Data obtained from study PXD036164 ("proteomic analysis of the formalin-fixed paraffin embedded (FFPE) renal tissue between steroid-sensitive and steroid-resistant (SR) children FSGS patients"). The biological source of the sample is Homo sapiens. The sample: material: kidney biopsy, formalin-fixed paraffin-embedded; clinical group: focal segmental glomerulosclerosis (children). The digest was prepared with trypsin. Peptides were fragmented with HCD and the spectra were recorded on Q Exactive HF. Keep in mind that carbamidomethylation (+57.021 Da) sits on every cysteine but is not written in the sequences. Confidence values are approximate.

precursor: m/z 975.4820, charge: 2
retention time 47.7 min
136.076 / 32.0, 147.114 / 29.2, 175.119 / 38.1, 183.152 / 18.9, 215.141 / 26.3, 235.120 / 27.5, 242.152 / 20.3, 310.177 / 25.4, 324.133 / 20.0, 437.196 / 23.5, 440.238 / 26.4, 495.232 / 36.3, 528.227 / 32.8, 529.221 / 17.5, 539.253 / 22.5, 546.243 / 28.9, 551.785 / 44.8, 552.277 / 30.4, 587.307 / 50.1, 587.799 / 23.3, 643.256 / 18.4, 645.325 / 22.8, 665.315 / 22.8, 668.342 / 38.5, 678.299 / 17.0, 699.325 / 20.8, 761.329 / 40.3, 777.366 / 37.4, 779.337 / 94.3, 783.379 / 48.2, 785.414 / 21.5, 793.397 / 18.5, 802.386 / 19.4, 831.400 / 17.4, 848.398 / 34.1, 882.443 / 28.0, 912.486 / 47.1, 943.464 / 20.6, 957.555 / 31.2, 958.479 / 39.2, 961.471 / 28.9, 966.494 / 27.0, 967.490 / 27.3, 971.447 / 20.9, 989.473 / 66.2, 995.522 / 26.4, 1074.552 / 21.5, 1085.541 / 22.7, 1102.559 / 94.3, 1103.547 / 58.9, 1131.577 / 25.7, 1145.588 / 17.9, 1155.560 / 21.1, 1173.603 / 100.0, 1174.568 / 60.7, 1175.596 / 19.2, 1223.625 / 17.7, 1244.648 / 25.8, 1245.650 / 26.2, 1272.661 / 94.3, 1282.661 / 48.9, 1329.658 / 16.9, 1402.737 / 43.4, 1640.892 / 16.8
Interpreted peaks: 678.299 y6 | 777.366 y7 +V | 848.398 y8 +A | 961.471 y9 +L | 1074.552 y10 +I | 235.120 b2 +HP | 779.337 b7 | 989.473 b9 +PI | 495.232 b9++ | 1102.559 b10 +L | 551.785 b10++ | 1173.603 b11 +A | 587.307 b11++ | 1272.661 b12 +V | 1329.658 b13 +G | 802.386 b15++ +NC | 943.464 y9-H2O | 761.329 b7-H2O | 971.447 b9-H2O | 1085.541 b10-NH3 | 1155.560 b11-H2O | 215.141 internal-TL
First choice: HPDSDLNPILAVGNCTLN, probability 0.99
PTMs: only the fixed ones
Elemental formula: C82H132N24O29S
Monoisotopic mass: 1948.9313 Da
Error: +9.3 ppm
Matched intensity: 44%
Bond coverage: 9 of 17
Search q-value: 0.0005
Species: Homo sapiens
Order taken from the database: H1-P2, D3-N7, N14-C15, T16-N18